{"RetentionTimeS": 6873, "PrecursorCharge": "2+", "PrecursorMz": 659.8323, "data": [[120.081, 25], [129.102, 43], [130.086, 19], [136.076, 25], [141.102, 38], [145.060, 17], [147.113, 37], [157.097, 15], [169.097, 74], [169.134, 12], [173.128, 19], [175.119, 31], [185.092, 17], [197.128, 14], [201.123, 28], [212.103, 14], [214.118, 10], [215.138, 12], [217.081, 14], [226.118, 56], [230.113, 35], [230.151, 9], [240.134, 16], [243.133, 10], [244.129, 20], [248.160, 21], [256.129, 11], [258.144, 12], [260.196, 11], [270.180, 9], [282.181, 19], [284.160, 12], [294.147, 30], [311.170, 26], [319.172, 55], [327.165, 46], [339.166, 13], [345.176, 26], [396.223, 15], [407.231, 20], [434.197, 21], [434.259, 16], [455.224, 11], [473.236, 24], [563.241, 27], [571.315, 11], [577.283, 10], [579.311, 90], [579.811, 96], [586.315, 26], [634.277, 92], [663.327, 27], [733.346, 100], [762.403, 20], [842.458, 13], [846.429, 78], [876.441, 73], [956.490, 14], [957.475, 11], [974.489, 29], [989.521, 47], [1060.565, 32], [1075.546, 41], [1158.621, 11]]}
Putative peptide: [+43.0058]-TVTQLVAEDGSR
Assignment confidence: 99%
Modified residues: carbamylation on the N-terminus; Intensity explained: 38%; Cleavages seen: 10 of 11; Organism: Homo sapiens
What each peak is:
175.119: y1
319.172: y3
434.197: y4
563.241: y5
634.277: y6
733.346: y7
846.429: y8
974.489: y9
1075.546: y10
145.060: b1
244.129: b2
345.176: b3
473.236: b4
586.315: b5
226.118: b2-18
327.165: b3-18
455.224: b4-18

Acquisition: Taxonomy: Homo sapiens. Recorded for this sample: run type: fraction series; strain: HEK293; material: cells; dose: 250 µg peptide; fraction: 01. The peptides result from digestion with trypsin. Fragmented using HCD.